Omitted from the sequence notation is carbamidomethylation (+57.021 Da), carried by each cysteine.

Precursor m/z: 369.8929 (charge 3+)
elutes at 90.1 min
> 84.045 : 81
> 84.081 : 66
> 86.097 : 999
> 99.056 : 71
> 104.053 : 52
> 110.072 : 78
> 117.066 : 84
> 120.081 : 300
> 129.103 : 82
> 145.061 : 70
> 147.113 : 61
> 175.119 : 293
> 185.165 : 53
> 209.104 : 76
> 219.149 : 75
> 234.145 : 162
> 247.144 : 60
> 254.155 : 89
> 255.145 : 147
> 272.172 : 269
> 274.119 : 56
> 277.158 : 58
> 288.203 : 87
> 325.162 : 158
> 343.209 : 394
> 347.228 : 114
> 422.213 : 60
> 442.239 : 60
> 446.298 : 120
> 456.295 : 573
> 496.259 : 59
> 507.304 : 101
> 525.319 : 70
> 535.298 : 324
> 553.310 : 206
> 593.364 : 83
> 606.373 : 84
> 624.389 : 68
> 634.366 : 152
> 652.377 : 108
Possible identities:
- EGRPLVIAPR (almost certain)
Elemental formula: C49H86N16O13 | Precursor error: +0.8 ppm | Explained intensity: 63% | Cleavages seen: 5 of 9 | Neutral mass: 1106.657 Da | Order not fixed by the main ion series: E1-L5
Fragment annotation: 84.045 Imm-E-H2O; 86.097 Imm-L/I; 175.119 y1; 255.145 y2-NH3; 272.172 y2; 277.158 b5++; 325.162 b3-H2O; 343.209 y3; 422.213 b4-H2O; 456.295 y4; 535.298 b5-H2O; 553.310 b5; 634.366 b6-H2O; 652.377 b6

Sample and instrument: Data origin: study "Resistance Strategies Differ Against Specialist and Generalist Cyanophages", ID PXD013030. Sample details: organism: Synechococcus; treatment: cyanophage infection. The proteins had been digested by trypsin. Instrument = Q Exactive; fragmentation = HCD.